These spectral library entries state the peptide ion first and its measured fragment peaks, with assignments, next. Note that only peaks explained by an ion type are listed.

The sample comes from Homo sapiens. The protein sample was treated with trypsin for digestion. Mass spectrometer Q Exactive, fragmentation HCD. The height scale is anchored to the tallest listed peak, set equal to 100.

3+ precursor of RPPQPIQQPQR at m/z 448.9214
101.072 -- 11 "immonium Q"
175.120 -- 28 "y1"
240.140 -- 18 "b4(2+)"
254.162 -- 16 "b2"
288.665 -- 9 "b5(2+)"
383.206 -- 9 "y3-NH3"
400.231 -- 27 "y3"
451.279 -- 22 "a4"
479.273 -- 100 "b4"
528.292 -- 21 "y4"
639.317 -- 13 "y5-NH3"
656.349 -- 49 "y5"
866.484 -- 11 "y7"
Estimated confidence: confident

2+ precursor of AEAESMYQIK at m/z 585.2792
101.072 -- 20 "immonium Q"
102.055 -- 24 "immonium E"
130.087 -- 9 "y1-NH3"
136.076 -- 24 "immonium Y"
147.113 -- 22 "y1"
173.093 -- 89 "a2"
201.088 -- 100 "b2"
242.151 -- 9 "internal-QI"
260.198 -- 20 "y2"
272.126 -- 18 "b3"
292.130 -- 13 "internal-YQ"
551.323 -- 22 "y4"
682.359 -- 8 "y5"
769.393 -- 40 "y6"
898.427 -- 13 "y7"
969.472 -- 35 "y8"
Estimated confidence: confident

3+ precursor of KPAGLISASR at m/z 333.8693
129.066 -- 7 "internal-AG"
131.082 -- 8 "internal-SA-CO"
158.093 -- 13 "y1-NH3"
159.077 -- 9 "internal-SA"
175.119 -- 29 "y1"
226.120 -- 8 "internal-PAG"
245.125 -- 14 "y2-NH3"
262.151 -- 23 "y2"
339.204 -- 23 "internal-PAGL"
354.215 -- 13 "b4"
420.221 -- 100 "y4"
439.306 -- 7 "a5"
467.299 -- 84 "b5"
533.307 -- 8 "y5"
580.382 -- 6 "b6"
Estimated confidence: confident